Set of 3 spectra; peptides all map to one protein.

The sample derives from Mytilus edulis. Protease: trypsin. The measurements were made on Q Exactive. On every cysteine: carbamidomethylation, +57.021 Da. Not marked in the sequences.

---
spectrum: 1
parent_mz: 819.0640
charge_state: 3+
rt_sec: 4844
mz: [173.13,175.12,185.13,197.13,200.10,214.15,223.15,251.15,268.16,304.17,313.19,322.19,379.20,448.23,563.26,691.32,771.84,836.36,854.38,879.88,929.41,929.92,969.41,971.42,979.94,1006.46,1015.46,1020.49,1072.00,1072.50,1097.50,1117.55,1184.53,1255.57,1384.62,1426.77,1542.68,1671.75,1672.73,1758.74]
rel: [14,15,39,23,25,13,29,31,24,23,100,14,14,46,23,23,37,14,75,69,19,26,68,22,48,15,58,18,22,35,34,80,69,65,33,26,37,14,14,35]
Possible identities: {"LAQLATVSEGTEASKDYQDLCR": 0.99}
Peak identities: 313.19 b3 | 854.38 y6 | 1184.53 y9 | 879.88 y15^2 | 969.41 y7 | 1255.57 y10 | 1015.46 y18^2 | 979.94 y17^2 | 448.23 y3 | 185.13 b2 | 1542.68 y13 | 771.84 y13^2 | 1072.50 y19^2+i | 1758.74 y15 | 1097.50 y8 | 1384.62 y11 | 929.92 y16^2+i | 200.10 int AQ | 563.26 y4 | 691.32 y5 | 1072.00 y19^2 | 971.42 y17-17^2 | 929.41 y16^2 | 1006.46 y18-18^2 | 175.12 y1 | 836.36 y14^2

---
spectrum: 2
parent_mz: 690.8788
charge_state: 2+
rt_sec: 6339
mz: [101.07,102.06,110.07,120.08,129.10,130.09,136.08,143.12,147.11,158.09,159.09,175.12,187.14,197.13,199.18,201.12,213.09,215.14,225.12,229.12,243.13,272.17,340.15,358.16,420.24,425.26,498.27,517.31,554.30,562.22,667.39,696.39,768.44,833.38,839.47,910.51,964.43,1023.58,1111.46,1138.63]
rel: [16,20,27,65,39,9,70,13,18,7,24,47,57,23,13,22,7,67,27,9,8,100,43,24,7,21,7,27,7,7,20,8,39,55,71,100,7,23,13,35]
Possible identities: {"EIDIAATLEHIR": 0.99}
Peak identities: 910.51 y8 | 839.47 y7 | 215.14 a2 | 175.12 y1 | 340.15 b3-18 | 768.44 y6 | 1138.63 y10 | 225.12 b2-18 | 110.07 imm H | 358.16 b3 | 1023.58 y9 | 201.12 int ID-28 | 425.26 y3 | 102.06 a1 | 667.39 y5 | 229.12 int ID | 243.13 b2 | 158.09 y1-17 | 420.24 y7^2 | 554.30 y4

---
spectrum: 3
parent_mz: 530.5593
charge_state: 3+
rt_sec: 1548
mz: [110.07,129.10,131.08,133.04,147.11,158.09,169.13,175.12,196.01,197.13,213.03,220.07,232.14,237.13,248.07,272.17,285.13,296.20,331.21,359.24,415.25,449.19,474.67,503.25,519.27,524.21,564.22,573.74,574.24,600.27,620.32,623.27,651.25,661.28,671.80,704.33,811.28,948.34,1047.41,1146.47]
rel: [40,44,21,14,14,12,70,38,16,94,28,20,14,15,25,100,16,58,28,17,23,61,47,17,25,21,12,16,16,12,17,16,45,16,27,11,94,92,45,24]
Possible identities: {"SCPVVVHCSDGCGR": 0.99}
Peak identities: 197.13 int PV | 811.28 y7 | 948.34 y8 | 169.13 int PV-28 | 449.19 y4 | 296.20 int PVV | 474.67 y8^2 | 1047.41 y9 | 651.25 y6 | 110.07 imm H | 175.12 y1 | 671.80 y12^2 | 248.07 b2 | 1146.47 y10 | 524.21 y9^2 | 220.07 a2 | 574.24 y10^2+i | 623.27 y11^2 | 573.74 y10^2 | 237.13 int VH | 133.04 imm C(cam) | 232.14 y2 | 564.22 y5 | 158.09 y1-17

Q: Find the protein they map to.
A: PTPRN (MEDL_47293, A0A8S3TLW6).

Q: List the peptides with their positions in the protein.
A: LAQLATVSEGTEASKDYQDLCR (571-592), SCPVVVHCSDGCGR (856-869), EIDIAATLEHIR (889-900).

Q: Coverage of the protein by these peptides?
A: The peptides cover 48 of the 933 residues, i.e. 5%.